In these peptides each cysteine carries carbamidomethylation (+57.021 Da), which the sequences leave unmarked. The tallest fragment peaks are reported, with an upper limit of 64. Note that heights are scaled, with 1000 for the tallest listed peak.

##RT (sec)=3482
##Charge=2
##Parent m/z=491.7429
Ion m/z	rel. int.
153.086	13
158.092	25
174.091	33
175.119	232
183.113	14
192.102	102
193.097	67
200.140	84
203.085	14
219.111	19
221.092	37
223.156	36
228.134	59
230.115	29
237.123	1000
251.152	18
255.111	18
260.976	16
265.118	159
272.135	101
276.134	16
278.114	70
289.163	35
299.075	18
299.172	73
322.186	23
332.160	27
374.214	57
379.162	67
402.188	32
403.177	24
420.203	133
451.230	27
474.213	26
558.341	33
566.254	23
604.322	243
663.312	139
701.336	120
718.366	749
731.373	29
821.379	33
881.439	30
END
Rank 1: TYNLAMNR - 0.99
PTMs: none | Chemical formula: C41H67N13O13S | Monoisotopic mass: 981.4702 Da | Precursor mass error: +1.1 ppm | Matched intensity: 79% | Bond coverage: 6 of 7 | Neutral mass: 981.471 Da
Fragment ions: 158.092 y1-NH3 | 175.119 y1 | 200.140 NL-CO internal | 203.085 AM internal | 228.134 NL internal | 237.123 a2 | 265.118 b2 | 272.135 y2-NH3 | 278.114 YN internal | 289.163 y2 | 299.172 NLA internal | 379.162 b3 | 403.177 y3-NH3 | 420.203 y3 | 474.213 y4-NH3 | 604.322 y5 | 701.336 y6-NH3 | 718.366 y6 | 881.439 y7

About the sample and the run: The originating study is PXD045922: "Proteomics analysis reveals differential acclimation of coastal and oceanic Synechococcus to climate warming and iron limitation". Conditions of this sample: organism: Synechococcus sp; material: cells; medium: Aquil synthetic seawater. Peptides were generated by digestion with trypsin. These spectra were measured on Q Exactive.